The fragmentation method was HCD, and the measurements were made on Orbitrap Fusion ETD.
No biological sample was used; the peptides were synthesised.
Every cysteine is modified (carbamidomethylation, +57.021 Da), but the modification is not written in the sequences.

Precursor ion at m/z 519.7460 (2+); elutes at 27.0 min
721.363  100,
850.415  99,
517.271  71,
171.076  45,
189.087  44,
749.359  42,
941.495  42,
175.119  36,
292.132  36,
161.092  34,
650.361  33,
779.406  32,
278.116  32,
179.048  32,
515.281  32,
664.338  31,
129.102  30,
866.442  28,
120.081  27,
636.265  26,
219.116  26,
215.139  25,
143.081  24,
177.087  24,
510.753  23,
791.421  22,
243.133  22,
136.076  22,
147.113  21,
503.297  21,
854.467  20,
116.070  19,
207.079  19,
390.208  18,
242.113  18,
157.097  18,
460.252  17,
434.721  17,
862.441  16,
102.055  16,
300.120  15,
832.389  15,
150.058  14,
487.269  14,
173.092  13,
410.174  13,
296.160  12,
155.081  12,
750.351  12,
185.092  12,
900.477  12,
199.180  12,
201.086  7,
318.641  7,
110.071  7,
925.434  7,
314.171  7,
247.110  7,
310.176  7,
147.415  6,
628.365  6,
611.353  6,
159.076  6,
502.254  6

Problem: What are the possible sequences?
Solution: STEGFGGLDR
Chance of being right: 99%

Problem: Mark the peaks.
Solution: 721.363 -> y7 | 850.415 -> y8 | 517.271 -> y5 | 171.076 -> b2-H2O | 189.087 -> b2 | 749.359 -> b8 | 175.119 -> y1 | 161.092 -> a2 | 664.338 -> y6 | 120.081 -> immonium F | 636.265 -> b7 | 460.252 -> y4 | 102.055 -> immonium E | 300.120 -> b3-H2O | 832.389 -> y8-H2O | 750.351 -> b8 iso1